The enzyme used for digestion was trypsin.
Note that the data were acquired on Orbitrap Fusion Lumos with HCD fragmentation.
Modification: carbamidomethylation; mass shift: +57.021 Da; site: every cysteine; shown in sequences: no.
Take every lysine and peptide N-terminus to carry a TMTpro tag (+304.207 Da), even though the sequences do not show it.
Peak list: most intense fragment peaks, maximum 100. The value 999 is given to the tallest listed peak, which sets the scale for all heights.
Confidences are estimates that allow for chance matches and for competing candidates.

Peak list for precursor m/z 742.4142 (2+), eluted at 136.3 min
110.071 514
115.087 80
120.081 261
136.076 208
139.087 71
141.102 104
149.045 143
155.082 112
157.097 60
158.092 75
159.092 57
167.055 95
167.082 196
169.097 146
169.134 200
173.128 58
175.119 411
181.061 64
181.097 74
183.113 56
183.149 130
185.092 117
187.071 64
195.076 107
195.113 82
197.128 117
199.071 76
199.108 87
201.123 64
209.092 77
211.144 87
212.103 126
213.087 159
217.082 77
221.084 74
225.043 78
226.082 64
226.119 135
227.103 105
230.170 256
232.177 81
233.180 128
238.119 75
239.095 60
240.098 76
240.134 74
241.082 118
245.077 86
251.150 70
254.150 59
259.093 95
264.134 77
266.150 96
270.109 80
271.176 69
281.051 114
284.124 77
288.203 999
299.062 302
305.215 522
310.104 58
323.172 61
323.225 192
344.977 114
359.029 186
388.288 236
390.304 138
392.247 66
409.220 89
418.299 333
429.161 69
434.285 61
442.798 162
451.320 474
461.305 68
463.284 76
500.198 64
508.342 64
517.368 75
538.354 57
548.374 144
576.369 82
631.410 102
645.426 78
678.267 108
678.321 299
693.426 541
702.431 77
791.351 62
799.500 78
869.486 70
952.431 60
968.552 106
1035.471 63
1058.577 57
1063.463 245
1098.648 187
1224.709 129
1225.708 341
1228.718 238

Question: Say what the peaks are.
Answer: 158.092: y1-NH3 | 175.119: y1 | 271.176: y2-NH3 | 288.203: y2 | 305.215: whole tag | 390.304: a1 | 418.299: b1 | 517.368: b2 | 631.410: b3 | 693.426: precursor-H3PO4(2+) | 799.500: b5-H3PO4 | 869.486: y8-H3PO4 | 968.552: y9-H3PO4 | 1098.648: b8-H3PO4

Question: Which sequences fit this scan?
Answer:
#1 IVNVS(ph)LADLR (0.99)